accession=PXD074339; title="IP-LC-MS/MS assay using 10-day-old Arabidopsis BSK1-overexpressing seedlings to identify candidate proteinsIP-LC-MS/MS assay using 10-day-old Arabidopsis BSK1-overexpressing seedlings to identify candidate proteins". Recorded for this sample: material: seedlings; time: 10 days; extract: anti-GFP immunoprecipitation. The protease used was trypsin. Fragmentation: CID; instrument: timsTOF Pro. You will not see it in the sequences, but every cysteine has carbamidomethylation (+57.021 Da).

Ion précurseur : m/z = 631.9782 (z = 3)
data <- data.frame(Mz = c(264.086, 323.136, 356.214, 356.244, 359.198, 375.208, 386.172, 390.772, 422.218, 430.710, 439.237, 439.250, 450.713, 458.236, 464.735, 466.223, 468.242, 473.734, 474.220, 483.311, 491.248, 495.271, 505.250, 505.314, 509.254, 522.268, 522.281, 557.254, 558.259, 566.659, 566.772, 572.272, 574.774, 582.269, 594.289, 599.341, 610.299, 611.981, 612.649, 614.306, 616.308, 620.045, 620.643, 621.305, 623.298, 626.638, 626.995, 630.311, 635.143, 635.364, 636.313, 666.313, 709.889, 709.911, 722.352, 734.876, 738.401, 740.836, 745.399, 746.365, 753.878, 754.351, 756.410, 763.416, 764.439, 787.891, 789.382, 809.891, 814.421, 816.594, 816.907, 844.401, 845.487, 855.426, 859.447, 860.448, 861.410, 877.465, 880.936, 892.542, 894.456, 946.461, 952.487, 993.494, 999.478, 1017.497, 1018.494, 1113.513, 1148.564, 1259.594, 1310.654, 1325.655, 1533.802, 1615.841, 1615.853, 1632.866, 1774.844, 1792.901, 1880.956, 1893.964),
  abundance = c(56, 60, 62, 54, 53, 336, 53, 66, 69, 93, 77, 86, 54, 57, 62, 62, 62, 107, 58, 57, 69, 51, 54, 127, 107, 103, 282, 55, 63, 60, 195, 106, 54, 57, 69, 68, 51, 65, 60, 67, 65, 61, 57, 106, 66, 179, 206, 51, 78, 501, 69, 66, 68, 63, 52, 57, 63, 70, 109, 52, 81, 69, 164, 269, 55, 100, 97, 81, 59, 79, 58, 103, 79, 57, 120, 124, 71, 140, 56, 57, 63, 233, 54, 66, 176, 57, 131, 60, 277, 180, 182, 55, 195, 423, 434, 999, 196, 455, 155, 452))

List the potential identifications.
TCVDRINSANQIFNNK
Estimated probability: 0.99
Could also be: none in contention

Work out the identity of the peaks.
1632.866 y14 | 635.364 y5 | 1792.901 y15 | 1615.841 y14-17 | 375.208 y3 | 763.416 y6 | 946.461 b8 | 1533.802 y13 | 566.772 y10-17^2+ | 1259.594 b11 | 999.478 b9-18 | 877.465 y7 | 1018.494 y9-17 | 860.448 y7-17 | 473.734 b8^2+ | 509.254 b9^2+ | 621.305 b11-18^2+ | 522.268 y4 | 439.237 y7^2+ | 709.889 y12^2+ | 1113.513 b10-18 | 1017.497 b9 | 505.250 y4-17 | 630.311 b11^2+

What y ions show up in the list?
y3, y4, y5, y6, y7, y12, y13, y14 and y15.

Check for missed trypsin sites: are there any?
The missed-cleavage count is 1, with no cut after R5.

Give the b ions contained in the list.
b8, b9 and b11.